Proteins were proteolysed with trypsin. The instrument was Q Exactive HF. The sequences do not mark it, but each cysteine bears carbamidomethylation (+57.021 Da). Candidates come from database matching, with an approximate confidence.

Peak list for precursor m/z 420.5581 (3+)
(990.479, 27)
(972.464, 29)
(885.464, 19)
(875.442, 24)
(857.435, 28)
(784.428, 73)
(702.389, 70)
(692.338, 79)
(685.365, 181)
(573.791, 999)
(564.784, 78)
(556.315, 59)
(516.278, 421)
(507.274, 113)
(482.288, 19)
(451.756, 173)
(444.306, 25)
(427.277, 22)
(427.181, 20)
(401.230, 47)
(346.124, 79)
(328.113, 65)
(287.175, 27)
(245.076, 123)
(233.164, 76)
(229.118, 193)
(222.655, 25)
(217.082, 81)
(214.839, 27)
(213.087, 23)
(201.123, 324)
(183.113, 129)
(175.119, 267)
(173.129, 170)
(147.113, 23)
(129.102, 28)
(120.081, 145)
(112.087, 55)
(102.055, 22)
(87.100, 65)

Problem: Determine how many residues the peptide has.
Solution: Peptide length = 10 residues.

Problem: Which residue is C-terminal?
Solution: Residue: arginine (R).

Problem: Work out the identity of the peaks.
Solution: imm(E) (102.06), imm(R-17) (112.09), y1 (175.12), a2 (201.12), DQ(deam)-28 internal (217.08), y3(2+) (222.66), b2 (229.12), DQ(deam) internal (245.08), y4(2+) (287.18), DQ(deam)T-18 internal (328.11), DQ(deam)T internal (346.12), y6(2+) (401.23), y3-17 (427.28), y3 (444.31), y7(2+) (451.76), y8-18(2+) (507.27), y8(2+) (516.28), y4-17 (556.32), y9-18(2+) (564.78), y9(2+) (573.79), y5-17 (685.37), y5 (702.39), y6-17 (784.43)

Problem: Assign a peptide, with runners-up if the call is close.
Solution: IDQ(deam)TVEELRR (0.99)

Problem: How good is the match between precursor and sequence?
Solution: Since the calculated m/z is 420.5579, the error works out to +0.6 ppm.